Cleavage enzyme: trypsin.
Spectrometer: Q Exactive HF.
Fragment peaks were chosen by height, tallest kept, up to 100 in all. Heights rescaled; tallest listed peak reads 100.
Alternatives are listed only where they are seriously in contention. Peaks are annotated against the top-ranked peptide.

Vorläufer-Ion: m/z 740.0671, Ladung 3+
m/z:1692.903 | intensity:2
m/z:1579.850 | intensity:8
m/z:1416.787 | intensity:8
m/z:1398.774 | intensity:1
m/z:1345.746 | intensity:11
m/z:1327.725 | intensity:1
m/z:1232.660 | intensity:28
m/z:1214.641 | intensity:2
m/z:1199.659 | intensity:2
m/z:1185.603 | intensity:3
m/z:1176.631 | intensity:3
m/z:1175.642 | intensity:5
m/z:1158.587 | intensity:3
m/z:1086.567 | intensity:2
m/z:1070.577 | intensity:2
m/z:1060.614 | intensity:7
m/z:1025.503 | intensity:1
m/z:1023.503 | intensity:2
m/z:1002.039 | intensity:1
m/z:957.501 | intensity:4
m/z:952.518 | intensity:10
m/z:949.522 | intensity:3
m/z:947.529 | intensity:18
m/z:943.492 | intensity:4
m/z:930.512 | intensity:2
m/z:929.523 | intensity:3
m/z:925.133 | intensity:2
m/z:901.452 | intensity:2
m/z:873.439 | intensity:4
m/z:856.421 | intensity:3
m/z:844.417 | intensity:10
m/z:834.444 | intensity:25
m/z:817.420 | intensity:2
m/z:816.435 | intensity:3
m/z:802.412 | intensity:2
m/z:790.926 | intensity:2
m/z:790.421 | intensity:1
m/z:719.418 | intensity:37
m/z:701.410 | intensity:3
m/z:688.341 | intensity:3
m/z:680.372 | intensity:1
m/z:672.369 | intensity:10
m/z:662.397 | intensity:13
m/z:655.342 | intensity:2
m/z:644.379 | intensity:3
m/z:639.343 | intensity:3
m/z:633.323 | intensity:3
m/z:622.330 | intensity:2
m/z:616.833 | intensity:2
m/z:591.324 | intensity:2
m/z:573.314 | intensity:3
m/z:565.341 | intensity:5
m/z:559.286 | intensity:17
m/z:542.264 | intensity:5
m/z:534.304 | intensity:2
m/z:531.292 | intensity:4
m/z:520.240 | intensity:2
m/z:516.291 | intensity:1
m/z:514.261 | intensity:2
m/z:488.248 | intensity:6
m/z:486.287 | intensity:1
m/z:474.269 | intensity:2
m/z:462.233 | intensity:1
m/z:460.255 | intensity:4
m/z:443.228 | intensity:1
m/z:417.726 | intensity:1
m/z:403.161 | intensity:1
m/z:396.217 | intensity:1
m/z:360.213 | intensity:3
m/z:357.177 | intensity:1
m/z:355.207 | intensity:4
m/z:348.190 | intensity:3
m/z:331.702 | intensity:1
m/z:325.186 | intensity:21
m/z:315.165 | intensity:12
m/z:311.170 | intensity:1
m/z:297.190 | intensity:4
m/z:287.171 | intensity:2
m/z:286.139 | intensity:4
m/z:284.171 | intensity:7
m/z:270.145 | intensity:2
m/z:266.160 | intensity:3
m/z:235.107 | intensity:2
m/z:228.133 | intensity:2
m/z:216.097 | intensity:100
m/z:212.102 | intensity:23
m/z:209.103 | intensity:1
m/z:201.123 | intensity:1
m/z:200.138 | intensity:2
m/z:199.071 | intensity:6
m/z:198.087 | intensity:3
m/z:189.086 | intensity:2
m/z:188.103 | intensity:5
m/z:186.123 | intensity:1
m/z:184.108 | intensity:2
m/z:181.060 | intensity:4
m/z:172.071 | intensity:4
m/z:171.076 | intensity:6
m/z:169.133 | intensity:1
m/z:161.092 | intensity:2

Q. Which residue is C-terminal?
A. Lysine (K)

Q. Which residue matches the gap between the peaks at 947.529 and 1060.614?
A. Subtraction gives 113.085, which matches the residue mass of leucine or isoleucine (L/I) (113.084).

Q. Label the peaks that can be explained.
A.
y2 +HK: 284.171
y3 +A: 355.207
y5 +PL: 565.341
y6 +P: 662.397
y6^2+: 331.702
y7 +G: 719.418
y7^2+: 360.213
y8 +D: 834.444
y8^2+: 417.726
y9 +I: 947.529
y9^2+: 474.269
y10 +I: 1060.614
y11 +D: 1175.642
y12 +G: 1232.660
y12^2+: 616.833
y13 +I: 1345.746
y14 +A: 1416.787
y15 +Y: 1579.850
y15^2+: 790.421
y18^2+ +PNI: 952.518
y19^2+ +V: 1002.039
b2 +TN: 216.097
b3 +V: 315.165
b6 +PNI: 639.343
b7 +Y: 802.412
b8 +A: 873.439
b11 +IGD: 1158.587
y2-H2O: 266.160
y8-H2O: 816.435
y8-NH3: 817.420
y9-H2O: 929.523
y9-NH3: 930.512
y12-H2O: 1214.641
y13-H2O: 1327.725
y14-H2O: 1398.774
b2-H2O: 198.087
b2-NH3: 199.071
b8-NH3: 856.421
a2: 188.103
a3: 287.171
int. PN-CO: 184.108
int. NI-CO: 200.138
int. AH: 209.103
int. PN: 212.102
int. NI: 228.133
int. YA: 235.107
int. IGD: 286.139
int. NVP: 311.170
int. PNI: 325.186
int. IYA: 348.190
int. AIGD: 357.177
int. NIYA: 462.233
int. PNIY: 488.248
int. PPLAH: 516.291
int. PNIYA: 559.286
int. PNIYAI: 672.369
y15^2+ 13C: 790.926

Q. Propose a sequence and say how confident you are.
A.
  TNVPNIYAIGDIIDGPPLAHK - 99%